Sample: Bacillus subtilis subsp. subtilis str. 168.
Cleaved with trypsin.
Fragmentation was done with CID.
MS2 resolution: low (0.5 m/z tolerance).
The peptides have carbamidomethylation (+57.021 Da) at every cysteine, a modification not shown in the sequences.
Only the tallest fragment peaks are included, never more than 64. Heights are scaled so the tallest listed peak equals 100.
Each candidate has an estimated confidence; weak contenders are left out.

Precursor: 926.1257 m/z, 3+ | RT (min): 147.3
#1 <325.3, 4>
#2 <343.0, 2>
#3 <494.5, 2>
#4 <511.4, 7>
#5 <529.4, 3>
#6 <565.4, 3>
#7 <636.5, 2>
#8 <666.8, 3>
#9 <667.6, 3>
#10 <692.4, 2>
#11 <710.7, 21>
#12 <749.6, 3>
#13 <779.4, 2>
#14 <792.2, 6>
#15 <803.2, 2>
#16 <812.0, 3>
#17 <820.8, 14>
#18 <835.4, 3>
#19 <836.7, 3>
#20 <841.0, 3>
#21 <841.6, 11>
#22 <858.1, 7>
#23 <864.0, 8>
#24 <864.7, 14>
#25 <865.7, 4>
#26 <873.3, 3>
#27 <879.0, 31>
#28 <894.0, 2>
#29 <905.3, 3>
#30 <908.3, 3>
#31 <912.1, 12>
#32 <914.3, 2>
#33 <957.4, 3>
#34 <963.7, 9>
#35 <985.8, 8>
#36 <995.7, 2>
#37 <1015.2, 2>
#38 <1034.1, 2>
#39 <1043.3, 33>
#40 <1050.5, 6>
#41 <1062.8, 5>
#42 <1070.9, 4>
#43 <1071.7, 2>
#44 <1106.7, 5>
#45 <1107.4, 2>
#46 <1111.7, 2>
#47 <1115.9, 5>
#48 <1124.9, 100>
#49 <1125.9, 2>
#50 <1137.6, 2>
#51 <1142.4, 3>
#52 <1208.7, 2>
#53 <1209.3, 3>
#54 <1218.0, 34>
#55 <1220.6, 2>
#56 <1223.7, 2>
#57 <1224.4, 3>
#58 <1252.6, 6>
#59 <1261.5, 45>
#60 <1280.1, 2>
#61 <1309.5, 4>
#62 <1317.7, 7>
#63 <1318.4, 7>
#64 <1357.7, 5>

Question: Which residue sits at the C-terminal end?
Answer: Lysine (K).

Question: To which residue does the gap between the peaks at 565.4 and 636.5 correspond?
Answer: The match is alanine (A): gap 71.1, residue mass 71.0.

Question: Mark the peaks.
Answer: 494.5 (y4+), 565.4 (y5+ +A), 636.5 (y6+ +A), 749.6 (y7+ +L), 864.7 (y8+ +D), 963.7 (y9+ +V), 1062.8 (y10+ +V), 710.7 (y13++ +SNR), 792.2 (y14++ +Y), 820.8 (y15++ +G), 864.0 (y16++ +S), 985.8 (y18++ +NE), 1043.3 (y19++ +D), 1124.9 (y20++ +Y), 1218.0 (y21++ +W), 1261.5 (y22++ +S), 1317.7 (y23++ +I), 879.0 (y23+++), 529.4 (b4+), 692.4 (b5+ +Y), 1050.5 (b8+ +DNE), 1137.6 (b9+ +S), 1357.7 (b11+ +GY), 858.1 (b14++ +SNR), 1106.7 (b19++), 1142.4 (b20++ +A), 325.3 (b3-H2O+), 511.4 (b4-H2O+), 865.7 (y8+ iso1)

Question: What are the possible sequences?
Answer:
1) (carb)-VISWYDNESGYSNRVVDLAAYIAK	85%